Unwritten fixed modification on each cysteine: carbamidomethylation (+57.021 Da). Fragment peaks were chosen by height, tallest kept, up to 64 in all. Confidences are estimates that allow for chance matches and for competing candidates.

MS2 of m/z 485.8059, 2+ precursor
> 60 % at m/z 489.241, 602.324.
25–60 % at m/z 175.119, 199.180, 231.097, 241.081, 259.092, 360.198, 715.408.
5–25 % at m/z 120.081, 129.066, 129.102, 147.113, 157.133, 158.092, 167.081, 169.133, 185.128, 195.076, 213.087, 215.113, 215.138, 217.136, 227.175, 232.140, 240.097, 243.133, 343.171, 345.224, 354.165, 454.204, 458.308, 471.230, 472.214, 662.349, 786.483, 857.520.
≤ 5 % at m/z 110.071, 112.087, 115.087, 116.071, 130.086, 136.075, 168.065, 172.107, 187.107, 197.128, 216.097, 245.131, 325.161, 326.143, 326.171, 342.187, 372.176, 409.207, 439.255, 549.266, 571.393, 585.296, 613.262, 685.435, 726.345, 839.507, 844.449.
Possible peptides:
* IATNLLAVR	90%
Elemental formula: C43H79N13O12 | Monoisotopic mass: 969.5971 Da | Intensity explained: 13%
Peak assignments: 175.119 y1; 158.092 y1-17; 786.483 y7; 157.133 a2; 458.308 y4; 185.128 b2; 857.520 y8; 345.224 y3; 685.435 y6; 571.393 y5; 112.087 immonium R-17; 839.507 y8-18

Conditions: Species listed for the study: Spodoptera frugiperda and Trichoplusia ni. Experimental condition: strain: Sf21; material: cells; extract: tryptic peptides, high pH reversed-phase prefractionated; method: MaxQuant Andromeda peak list, HCD FTMS. Protease used: trypsin. Multiply charged fragments may be listed at their singly charged m/z, since the data were charge-deconvoluted.